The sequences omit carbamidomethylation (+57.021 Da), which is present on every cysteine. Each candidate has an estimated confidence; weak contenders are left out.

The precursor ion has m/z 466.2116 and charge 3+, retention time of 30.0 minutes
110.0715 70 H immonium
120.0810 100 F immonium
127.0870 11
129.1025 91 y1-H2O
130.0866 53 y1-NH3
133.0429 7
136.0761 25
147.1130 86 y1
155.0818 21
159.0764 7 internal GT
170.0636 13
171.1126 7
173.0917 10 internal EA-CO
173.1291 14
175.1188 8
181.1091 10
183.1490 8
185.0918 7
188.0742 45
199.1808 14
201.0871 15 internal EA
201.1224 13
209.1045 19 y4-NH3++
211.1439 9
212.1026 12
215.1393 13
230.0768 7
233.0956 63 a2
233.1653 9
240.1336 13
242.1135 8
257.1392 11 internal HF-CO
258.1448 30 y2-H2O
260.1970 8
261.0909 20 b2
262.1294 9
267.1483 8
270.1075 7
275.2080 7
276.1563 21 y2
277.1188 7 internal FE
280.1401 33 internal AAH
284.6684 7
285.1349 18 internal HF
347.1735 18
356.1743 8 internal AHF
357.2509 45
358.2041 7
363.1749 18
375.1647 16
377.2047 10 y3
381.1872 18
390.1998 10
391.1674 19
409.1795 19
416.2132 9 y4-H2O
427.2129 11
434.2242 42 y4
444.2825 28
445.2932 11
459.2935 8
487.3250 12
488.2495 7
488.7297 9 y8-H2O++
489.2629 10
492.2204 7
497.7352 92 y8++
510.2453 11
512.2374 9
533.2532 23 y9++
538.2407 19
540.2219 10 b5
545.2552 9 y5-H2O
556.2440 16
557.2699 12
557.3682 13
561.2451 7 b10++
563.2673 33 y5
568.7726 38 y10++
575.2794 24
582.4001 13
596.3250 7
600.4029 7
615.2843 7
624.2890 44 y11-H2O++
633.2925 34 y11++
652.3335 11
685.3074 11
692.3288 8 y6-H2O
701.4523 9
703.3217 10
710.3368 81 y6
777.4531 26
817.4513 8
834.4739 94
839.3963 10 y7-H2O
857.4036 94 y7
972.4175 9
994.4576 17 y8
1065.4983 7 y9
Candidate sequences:
1. MEAAHFFEGTEK (confidence 0.99)
PTMs: none
Formula: C62H89N15O20S
Theoretical neutral mass: 1395.6129 Da
Bonds covered: 11 of 11
Order not shown by the fragments: none

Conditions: Sample details: run type: standard. Tandem mass spectra were obtained by HCD. Material: synthetic peptides.